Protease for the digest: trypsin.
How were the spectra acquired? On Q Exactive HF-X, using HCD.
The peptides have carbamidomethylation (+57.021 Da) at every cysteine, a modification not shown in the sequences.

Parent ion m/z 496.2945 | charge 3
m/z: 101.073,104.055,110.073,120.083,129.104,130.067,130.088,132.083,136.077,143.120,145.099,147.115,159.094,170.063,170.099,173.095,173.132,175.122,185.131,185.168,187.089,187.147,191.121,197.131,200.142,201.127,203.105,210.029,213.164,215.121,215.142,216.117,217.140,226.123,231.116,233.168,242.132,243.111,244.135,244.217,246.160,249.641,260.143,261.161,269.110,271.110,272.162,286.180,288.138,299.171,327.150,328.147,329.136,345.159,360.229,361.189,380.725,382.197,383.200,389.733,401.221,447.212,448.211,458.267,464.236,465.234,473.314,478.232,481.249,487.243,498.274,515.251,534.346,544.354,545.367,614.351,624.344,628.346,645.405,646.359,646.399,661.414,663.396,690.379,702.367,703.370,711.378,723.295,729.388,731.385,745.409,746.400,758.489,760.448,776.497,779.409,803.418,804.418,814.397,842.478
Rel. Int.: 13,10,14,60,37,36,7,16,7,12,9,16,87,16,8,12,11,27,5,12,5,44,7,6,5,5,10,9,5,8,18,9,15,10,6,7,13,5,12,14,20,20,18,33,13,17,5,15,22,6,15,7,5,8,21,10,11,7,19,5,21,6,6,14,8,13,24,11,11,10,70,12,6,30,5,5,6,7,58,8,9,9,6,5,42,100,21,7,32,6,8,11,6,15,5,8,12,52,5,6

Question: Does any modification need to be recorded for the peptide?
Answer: No modifications to list.

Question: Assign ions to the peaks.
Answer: 147.115 y(1) +K | 261.161 y(2) +N | 360.229 y(3) +V | 473.314 y(4) +L | 544.354 y(5) +A | 645.405 y(6) +T | 758.489 y(7) +I | 215.142 b(2) +TL | 458.267 b(4) +KD | 729.388 b(7) +PSS | 842.478 b(8) +I | 129.104 y(1)-H2O | 130.088 y(1)-NH3 | 244.135 y(2)-NH3 | 197.131 b(2)-H2O | 624.344 b(6)-H2O | 711.378 b(7)-H2O | 187.147 a(2)

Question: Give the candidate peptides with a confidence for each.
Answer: TLKDPSSITALVNK
Est. probability: 99%
Apparently also in the isolation window: WTGFPPER [z=2] - 175.122 y(1) | 288.138 b(2) | 345.159 b(3) | 401.221 y(3) | 498.274 y(4) | 702.367 y(6) | 803.418 y(7)